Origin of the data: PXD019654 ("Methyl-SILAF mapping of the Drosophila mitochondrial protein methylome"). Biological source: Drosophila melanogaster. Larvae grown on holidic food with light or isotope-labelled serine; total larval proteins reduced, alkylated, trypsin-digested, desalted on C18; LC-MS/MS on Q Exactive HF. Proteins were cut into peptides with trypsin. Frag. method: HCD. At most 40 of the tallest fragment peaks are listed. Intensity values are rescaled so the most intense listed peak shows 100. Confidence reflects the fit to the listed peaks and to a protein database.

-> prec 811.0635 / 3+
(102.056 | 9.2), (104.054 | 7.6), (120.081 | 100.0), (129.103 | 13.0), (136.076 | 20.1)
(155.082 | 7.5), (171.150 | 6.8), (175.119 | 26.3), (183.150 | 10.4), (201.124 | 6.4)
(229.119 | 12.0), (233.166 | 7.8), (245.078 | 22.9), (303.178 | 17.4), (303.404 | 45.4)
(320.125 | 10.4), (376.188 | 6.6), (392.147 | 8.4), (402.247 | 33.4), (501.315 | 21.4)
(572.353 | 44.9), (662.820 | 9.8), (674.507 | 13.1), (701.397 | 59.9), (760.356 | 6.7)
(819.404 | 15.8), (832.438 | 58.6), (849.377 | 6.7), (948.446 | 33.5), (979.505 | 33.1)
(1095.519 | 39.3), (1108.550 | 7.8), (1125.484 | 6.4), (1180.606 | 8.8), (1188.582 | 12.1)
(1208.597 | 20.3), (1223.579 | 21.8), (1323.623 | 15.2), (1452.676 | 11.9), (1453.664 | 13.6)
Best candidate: VVGREYDEFIDEFMEAVVQR
P(correct): 0.99
Modified residues: none; Calculated monoisotopic mass: 2430.1526 Da; Explained intensity: 80%; Protein: Malic enzyme (Men-b, E1JIZ4); Organism: Drosophila melanogaster; Measured neutral mass: 2430.169 Da
Peak identities: {"immonium F": 120.081, "y6": 701.397, "y7": 832.438, "y5": 572.353, "b9": 1095.519, "b8": 948.446, "y3": 402.247, "y8": 979.505, "y1": 175.119, "internal DE": 245.078, "y10": 1223.579, "y4": 501.315, "b10": 1208.597, "immonium Y": 136.076, "y2": 303.178, "b7": 819.404, "b11": 1323.623, "internal ID": 229.119, "b12": 1452.676, "immonium E": 102.056, "a10": 1180.606, "internal DEF": 392.147, "y9": 1108.550, "immonium M": 104.054, "a2": 171.150, "internal FID": 376.188, "internal ID-CO": 201.124}